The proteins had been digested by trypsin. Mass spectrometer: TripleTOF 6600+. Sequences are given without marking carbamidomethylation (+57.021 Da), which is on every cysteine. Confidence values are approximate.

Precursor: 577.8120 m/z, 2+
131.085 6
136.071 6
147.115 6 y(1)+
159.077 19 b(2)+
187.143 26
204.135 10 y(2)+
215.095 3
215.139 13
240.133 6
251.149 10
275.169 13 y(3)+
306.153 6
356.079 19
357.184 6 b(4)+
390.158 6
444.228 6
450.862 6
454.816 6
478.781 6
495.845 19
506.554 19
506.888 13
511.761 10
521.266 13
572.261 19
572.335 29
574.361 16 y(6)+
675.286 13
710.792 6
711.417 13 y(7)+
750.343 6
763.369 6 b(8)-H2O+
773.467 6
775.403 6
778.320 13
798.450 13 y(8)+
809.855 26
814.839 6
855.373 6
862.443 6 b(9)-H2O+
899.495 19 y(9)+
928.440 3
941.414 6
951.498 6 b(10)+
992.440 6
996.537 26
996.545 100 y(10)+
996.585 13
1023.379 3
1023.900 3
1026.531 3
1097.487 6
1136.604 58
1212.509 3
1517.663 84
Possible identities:
1. GTPTSHTVVAGK [very strong]
PTMs: none | Theoretical neutral mass: 1153.6091 Da | Precursor mass error: +0.3 ppm | Share of listed intensity explained: 30% | Bond coverage: 8 of 11 | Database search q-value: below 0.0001 | Order taken from the database: G1-T2, T7-V9